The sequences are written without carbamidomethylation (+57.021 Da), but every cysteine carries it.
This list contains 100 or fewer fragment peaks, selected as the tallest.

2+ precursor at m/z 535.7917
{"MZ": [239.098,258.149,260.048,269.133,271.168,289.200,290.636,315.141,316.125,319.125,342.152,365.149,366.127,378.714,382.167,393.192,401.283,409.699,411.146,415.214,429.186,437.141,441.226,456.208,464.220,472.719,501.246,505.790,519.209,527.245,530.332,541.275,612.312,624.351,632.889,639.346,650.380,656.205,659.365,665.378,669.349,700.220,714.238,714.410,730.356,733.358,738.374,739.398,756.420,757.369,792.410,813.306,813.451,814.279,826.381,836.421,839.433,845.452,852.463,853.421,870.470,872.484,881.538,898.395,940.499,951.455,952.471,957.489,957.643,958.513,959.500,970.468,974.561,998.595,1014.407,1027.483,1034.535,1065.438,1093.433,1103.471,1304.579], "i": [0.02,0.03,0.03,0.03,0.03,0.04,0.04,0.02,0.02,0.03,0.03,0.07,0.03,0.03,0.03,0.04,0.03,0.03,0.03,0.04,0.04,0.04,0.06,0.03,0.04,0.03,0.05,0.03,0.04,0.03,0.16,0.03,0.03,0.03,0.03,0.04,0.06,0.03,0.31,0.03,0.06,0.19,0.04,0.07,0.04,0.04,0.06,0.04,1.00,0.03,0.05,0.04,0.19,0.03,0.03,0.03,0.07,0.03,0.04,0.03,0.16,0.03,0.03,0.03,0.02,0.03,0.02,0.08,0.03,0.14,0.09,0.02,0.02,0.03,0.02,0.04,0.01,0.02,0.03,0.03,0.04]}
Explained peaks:
ion	m/z
y3	401.28
y4	530.33
y5	659.37
y6	756.42
y6 2+	378.71
y7	870.47
y8	957.49
y6-NH3	739.40
y7-H2O	852.46
y7-NH3	853.42
Putative peptide: LSNPEELLR
How sure: 99%
Elemental formula: C46H79N13O16 | Mass error: -7.4 ppm | Bonds covered: 6 of 8 | Source protein: Chaperonin containing TCP1 subunit 8-like 1 (Cct8l1, Q80YT3) | Protein's organism: Mus musculus | Measured neutral mass: 1069.569 Da

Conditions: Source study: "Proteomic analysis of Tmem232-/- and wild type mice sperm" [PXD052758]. organism=Mus musculus. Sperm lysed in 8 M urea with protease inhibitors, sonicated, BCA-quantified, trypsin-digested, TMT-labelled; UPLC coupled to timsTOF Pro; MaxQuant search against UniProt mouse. Experimental condition: material: sperm from caudal epididymis; time: 8 weeks old; multiplexed genotypes: Tmem232 knockout and wild type. Cleavage enzyme: trypsin. Spectrometer: timsTOF Pro. Note that fragments of known charge are reported as if singly charged.